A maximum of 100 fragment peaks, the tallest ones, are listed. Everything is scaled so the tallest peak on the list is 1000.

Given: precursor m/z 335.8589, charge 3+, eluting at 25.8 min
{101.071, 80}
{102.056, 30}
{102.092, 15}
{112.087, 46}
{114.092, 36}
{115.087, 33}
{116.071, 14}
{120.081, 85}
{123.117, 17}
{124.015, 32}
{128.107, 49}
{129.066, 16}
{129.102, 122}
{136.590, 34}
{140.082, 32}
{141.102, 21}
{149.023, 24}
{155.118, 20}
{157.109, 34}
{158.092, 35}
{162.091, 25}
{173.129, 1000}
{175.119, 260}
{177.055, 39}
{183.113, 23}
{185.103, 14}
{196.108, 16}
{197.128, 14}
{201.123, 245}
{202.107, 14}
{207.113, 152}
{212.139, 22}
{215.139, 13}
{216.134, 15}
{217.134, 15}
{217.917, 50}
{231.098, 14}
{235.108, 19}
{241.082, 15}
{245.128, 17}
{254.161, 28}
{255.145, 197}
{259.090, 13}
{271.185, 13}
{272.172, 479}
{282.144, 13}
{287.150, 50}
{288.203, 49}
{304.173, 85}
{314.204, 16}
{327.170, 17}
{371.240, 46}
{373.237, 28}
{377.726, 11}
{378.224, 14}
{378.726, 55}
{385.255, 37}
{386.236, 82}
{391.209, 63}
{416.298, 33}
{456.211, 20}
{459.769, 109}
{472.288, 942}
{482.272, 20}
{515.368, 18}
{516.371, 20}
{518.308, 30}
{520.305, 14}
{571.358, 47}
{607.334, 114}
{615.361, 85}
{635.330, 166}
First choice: SFRPFVPR - very high
PTMs: none | Elemental formula: C48H72N14O10 | Precursor error: -0.7 ppm | Explained intensity: 37% | Bonds covered: 7 of 7 | Protein match: Lipopolysaccharide-binding protein (LBP, P18428) | Residues: 320-327 | Species: Homo sapiens | Neutral mass: 1004.555 Da | Order not shown by the fragments: none
Ion assignments:
- imm R-NH3, 112.087
- imm F, 120.081
- y2++, 136.590
- y1-H2O, 157.109
- y1-NH3, 158.092
- y1, 175.119
- b3++, 196.108
- a2, 207.113
- b2, 235.108
- y2-H2O, 254.161
- y2-NH3, 255.145
- y2, 272.172
- y3, 371.240
- y6-NH3++, 377.726
- y6++, 386.236
- b3, 391.209
- y7++, 459.769
- y4, 518.308
- a5, 607.334
- y5, 615.361
- b5, 635.330

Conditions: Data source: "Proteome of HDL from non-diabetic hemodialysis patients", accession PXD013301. Species: Homo sapiens. Sample conditions: material: HDL from plasma; clinical group: hemodialysis, non-diabetic. Digestion: trypsin. Acquired on Q Exactive.